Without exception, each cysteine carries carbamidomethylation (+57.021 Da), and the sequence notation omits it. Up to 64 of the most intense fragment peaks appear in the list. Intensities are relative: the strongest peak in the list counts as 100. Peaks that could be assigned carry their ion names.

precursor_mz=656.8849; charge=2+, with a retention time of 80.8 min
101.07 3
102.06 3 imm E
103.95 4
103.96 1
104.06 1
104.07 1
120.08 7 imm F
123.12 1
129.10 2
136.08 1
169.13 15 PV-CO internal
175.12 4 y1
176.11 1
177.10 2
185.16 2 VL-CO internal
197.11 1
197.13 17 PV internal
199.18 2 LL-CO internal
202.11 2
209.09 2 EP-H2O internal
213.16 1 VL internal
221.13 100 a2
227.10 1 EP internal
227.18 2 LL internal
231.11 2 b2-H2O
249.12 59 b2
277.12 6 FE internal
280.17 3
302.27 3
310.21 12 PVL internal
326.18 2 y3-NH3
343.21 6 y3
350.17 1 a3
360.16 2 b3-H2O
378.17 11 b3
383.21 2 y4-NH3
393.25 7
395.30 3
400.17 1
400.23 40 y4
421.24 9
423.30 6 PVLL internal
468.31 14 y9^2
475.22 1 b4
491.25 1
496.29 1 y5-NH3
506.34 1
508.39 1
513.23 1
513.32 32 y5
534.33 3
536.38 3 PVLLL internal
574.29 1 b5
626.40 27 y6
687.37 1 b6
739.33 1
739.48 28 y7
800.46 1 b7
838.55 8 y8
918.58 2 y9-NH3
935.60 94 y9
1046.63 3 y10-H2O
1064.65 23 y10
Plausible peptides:
#1 TFEPVLLLGPAR, very high
Molecular formula: C62H101N15O16
Monoisotopic mass: 1311.7551 Da
Precursor error: +0.1 ppm
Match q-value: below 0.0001
Source protein: 40S ribosomal protein S16 (Esi_0188_0002, D7FPA4)
Position in protein: 51-62
Order not shown by the fragments: T1-F2, P10-A11

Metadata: Sample from Ectocarpus siliculosus. Sample conditions: strain: Ec32; material: histones from isolated nuclei; extract: acid-extracted histones, SDS-PAGE gel band, protease digest. Digestion: trypsin. How were the spectra acquired? On Q Exactive HF-X, using HCD.